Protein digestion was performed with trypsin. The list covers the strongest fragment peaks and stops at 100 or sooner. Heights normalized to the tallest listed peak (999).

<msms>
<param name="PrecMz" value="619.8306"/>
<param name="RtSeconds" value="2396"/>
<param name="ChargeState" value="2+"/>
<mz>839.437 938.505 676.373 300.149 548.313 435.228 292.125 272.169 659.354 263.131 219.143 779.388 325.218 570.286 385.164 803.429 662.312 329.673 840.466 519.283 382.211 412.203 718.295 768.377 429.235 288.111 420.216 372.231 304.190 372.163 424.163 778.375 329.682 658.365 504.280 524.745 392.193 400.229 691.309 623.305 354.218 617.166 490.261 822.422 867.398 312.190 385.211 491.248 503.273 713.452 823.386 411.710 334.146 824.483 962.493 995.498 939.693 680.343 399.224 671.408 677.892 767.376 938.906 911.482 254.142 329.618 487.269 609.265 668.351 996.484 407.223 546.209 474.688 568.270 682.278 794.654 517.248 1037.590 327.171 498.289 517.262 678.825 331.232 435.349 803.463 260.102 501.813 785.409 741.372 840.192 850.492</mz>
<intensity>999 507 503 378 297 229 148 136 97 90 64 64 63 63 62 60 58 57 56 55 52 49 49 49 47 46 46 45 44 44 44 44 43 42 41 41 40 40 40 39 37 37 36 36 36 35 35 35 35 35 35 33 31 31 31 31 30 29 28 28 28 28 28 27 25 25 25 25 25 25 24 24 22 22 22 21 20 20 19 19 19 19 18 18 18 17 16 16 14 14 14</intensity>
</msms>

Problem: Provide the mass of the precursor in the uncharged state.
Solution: 1237.647 Da, i.e. (m/z − 1.00728) × 2.

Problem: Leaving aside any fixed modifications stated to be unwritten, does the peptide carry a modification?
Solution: Modifications to report: none.

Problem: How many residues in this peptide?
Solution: Number of residues: 10.

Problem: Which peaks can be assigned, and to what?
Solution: {"272.169": "y2", "292.125": "internal-YQ", "382.211": "b4-H2O", "411.710": "y6-NH3^2+", "420.216": "y6^2+", "435.228": "y3", "490.261": "internal-VVYQ", "504.280": "internal-VYQI", "519.283": "y8^2+", "548.313": "y4", "568.270": "internal-YQIY", "659.354": "y5-NH3", "676.373": "y5", "822.422": "y6-NH3", "839.437": "y6", "938.505": "y7", "1037.590": "y8"}

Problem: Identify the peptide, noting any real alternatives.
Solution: {"NSVVYQIYPR": "85%", "DAVIYQIYPR picked at isotope +1": "15%"}

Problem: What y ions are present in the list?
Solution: y2, y3, y4, y5, y6, y7 and y8.

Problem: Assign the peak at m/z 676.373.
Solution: You are looking at y5 at m/z 676.373, which corresponds to the last 5 residues (QIYPR), charge 1+.

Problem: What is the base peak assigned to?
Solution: m/z 839.437 is due to y6, that is, the last 6 residues (YQIYPR), charge 1+.